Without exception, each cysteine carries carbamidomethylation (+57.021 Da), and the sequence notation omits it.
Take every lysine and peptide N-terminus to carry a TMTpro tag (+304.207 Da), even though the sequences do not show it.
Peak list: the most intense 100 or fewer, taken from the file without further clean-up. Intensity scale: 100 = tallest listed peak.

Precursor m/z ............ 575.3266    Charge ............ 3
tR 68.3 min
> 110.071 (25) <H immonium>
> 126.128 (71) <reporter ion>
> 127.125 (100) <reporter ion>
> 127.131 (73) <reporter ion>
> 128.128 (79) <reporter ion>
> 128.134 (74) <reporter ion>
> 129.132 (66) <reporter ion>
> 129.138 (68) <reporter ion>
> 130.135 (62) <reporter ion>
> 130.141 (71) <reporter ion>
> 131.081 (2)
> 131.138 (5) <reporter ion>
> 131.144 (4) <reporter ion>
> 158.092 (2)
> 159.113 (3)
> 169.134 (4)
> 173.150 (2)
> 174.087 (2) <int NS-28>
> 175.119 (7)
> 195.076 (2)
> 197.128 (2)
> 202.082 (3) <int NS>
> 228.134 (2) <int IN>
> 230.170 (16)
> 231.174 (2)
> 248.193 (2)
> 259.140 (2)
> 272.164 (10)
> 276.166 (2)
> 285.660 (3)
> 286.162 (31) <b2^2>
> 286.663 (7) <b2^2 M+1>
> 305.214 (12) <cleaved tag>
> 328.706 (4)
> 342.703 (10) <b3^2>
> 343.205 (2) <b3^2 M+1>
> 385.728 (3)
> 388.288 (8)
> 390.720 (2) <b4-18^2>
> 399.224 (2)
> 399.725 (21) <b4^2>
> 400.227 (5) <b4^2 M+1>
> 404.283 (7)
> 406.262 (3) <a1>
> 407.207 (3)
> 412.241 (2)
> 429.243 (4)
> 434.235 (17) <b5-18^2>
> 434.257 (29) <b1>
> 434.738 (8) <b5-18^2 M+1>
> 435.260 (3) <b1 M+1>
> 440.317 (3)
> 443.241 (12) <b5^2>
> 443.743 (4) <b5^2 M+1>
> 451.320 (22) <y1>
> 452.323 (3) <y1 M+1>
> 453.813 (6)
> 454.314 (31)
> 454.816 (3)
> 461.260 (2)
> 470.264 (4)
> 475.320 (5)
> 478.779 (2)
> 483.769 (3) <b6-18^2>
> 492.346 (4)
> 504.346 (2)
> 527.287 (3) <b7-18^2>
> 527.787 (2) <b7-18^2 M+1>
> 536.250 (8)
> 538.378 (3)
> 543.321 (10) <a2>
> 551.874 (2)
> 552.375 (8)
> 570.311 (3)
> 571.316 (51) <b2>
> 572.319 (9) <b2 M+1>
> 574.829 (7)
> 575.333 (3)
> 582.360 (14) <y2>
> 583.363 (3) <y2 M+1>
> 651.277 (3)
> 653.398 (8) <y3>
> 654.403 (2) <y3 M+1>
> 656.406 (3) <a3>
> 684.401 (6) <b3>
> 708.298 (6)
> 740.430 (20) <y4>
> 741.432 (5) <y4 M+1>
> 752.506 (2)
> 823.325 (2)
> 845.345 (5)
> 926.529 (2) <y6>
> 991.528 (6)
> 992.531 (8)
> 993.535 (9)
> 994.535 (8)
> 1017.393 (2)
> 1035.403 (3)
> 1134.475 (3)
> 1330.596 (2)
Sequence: EHINSVSAMK
Conf.: confident, 99%
Formula: C62[13C]14H128N16[15N]4O22S
Theoretical neutral mass: 1722.9584 Da
Precursor mass error: -0.2 ppm
Cleavages seen: 9 of 9
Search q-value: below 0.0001
From protein: Cytoplasmic dynein 1 heavy chain 1 (DYNC1H1, Q14204)
Position in protein: 1499-1508

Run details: Organism(s): Homo sapiens. Digestion of the proteins employed trypsin. Instrument and fragmentation method: Orbitrap Exploris 480, HCD.